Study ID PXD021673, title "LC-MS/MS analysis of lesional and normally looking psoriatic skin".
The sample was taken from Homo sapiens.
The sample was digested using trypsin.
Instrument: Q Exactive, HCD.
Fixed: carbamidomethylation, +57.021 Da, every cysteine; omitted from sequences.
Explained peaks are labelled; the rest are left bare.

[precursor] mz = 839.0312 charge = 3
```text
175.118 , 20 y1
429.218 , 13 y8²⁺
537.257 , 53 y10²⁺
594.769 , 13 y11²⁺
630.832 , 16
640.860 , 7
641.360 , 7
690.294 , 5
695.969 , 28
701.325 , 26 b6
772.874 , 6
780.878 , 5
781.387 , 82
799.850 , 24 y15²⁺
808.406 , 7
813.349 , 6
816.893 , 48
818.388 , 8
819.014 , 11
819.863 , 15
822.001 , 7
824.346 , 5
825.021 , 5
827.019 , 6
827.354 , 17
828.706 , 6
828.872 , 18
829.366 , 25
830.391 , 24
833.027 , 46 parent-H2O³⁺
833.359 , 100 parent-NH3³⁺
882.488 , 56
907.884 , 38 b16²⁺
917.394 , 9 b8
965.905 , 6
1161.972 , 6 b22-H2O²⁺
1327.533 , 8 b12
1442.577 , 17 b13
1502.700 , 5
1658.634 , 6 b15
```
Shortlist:
* VSQDRDSEGHSEDSERHSGSASR | 0.90
Theoretical neutral mass: 2514.0716 Da
Error: +0.1 ppm
Share of listed intensity explained: 47%
Species: Homo sapiens
Precursor neutral mass: 2514.072 Da
Order not fixed by the main ion series: V1-D6, S7-E8, G9-E12, S14-E15, H17-S22